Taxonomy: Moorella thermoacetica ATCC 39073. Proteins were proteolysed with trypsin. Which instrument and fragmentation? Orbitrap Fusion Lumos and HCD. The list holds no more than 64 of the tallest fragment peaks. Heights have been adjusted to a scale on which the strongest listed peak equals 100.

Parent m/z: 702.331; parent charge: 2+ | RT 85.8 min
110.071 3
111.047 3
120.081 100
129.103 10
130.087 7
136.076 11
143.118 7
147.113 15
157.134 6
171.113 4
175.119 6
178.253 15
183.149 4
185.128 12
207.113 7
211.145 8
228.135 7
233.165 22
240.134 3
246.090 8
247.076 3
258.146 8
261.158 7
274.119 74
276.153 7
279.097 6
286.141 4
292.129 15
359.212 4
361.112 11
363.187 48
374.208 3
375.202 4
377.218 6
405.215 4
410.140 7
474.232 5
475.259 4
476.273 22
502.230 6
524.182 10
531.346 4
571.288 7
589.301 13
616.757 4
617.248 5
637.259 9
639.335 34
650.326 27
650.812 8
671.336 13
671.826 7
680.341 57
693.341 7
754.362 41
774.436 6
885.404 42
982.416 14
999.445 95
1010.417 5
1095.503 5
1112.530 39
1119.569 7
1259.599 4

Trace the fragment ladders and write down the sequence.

Precursor neutral mass is 1402.647 Da (m/z 702.331, charge state 2+).

y ladder (C-terminus first), start = water + proton (19.018):
y1 147.113: +128.095 = K
y2 276.153: +129.040 = E
y3 363.187: +87.034 = S
y4 476.273: +113.086 = L/I
y5 639.335: +163.062 = Y
y6 754.362: +115.027 = D
y7 885.404: +131.042 = M
y8 999.445: +114.041 = N
y9 1112.530: +113.085 = L/I
y10 1259.599: +147.069 = F
Remaining mass between the last y ion and MH+: 144.06 = a gap consistent with G + S

b ladder (N-terminus first), start = proton (1.007):
b ion 292.129: +291.122 = a gap consistent with Q + Y
b ion 405.215: +113.086 = L/I

From these steps alone: (144.06 Da)FLNMDYLSEK. Leu and Ile weigh the same, so both are written L.

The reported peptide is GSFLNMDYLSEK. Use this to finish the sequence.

144.06 = GS (calculated 144.053)
Whole peptide: calculated 1402.644 Da, measured 1402.647.

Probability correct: 99%
Explained peaks:
120.081  immonium F
999.445  y_8
274.119  b_3-H2O
363.187  y_3
885.404  y_7
754.362  y_6
1112.530  y_9
639.335  y_5
476.273  y_4
233.165  FL-CO internal
147.113  y_1
292.129  b_3
982.416  y_8-NH3
136.076  immonium Y
129.103  y_1-H2O
524.182  NMDY internal
246.090  NM internal
258.146  y_2-H2O
130.087  y_1-NH3
410.140  MDY internal
276.153  y_2
261.158  FL internal
228.135  LN internal
502.230  b_5-NH3
279.097  DY internal
377.218  a_4
1095.503  y_9-NH3
1259.599  y_10
375.202  FLN internal
405.215  b_4
247.076  MD internal